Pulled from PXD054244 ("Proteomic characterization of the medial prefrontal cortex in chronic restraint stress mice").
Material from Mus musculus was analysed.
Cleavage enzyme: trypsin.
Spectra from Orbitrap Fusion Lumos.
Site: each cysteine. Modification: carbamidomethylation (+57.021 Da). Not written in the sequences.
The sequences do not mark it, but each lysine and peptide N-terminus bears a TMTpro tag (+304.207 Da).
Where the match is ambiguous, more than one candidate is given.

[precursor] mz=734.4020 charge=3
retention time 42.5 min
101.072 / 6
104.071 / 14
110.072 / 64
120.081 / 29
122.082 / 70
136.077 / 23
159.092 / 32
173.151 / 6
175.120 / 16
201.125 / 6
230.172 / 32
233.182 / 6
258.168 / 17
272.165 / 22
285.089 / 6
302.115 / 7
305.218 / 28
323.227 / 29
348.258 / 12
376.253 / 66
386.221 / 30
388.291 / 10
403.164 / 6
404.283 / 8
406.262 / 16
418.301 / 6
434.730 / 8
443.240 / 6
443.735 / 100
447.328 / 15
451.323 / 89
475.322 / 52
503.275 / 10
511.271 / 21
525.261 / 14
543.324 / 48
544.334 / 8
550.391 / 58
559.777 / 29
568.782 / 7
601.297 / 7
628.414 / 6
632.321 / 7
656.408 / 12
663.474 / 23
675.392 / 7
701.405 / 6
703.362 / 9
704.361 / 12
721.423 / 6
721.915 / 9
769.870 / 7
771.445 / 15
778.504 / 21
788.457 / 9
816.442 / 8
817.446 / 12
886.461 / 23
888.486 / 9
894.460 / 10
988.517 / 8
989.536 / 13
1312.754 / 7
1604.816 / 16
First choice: THIDDYSTWDIVK [99%]
Modified residues: only the fixed ones
Elemental formula: C88[13C]14H155N19[15N]4O30
Calculated monoisotopic mass: 2200.1661 Da
From protein: Palmitoyltransferase ZDHHC17 (Zdhhc17, Q80TN5)
Residues the ladder does not order: Y6-S7, T8-W9
Assignments: imm(H) 110.072, imm(Y) 136.077, imm(W) 159.092, b2²⁺ 272.165, internal-WD 302.115, cleaved tag 305.218, b4²⁺ 386.221, internal-TWD 403.164, b1 406.262, b5-H2O²⁺ 434.730, b5²⁺ 443.735, y1 451.323, b2 543.324, y2 550.391, b7-H2O²⁺ 559.777, b7²⁺ 568.782, a3 628.414, b3 656.408, y3 663.474, y4 778.504, b5 886.461